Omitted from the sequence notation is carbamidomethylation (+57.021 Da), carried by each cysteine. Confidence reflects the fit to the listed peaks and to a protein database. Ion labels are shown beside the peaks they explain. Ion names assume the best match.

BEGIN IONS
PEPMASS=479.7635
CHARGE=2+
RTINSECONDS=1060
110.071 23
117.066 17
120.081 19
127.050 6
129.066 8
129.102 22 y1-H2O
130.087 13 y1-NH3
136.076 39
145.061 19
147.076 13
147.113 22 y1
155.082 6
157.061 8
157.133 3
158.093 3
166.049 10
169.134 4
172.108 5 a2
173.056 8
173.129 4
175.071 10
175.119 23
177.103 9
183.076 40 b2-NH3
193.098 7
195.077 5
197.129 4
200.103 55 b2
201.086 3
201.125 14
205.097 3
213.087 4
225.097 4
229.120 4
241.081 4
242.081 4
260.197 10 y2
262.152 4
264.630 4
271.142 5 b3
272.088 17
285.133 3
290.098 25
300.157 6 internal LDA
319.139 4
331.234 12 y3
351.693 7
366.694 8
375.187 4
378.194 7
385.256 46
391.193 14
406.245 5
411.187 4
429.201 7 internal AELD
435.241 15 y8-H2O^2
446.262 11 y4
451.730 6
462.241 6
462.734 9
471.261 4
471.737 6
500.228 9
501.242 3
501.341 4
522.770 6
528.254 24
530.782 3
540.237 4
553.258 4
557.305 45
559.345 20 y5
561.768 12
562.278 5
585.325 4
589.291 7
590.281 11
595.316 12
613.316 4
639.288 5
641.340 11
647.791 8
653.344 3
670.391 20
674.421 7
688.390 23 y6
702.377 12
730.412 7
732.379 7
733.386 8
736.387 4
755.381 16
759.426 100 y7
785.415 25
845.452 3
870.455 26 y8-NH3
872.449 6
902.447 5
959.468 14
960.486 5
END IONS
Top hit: AQAELDALK - near certain
Modifications: none; Formula: C41H71N11O15; Theoretical neutral mass: 957.5131 Da; Mass error: -0.7 ppm

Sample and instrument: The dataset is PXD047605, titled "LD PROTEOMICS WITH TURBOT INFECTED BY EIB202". The sample analysed here came from Scophthalmus maximus. Sample conditions: material: liver lipid droplets; time: 48 hours post-injection; treatment: PBS injection (control). Proteins were proteolysed with trypsin. The instrument was Q Exactive HF, and the fragmentation method was HCD.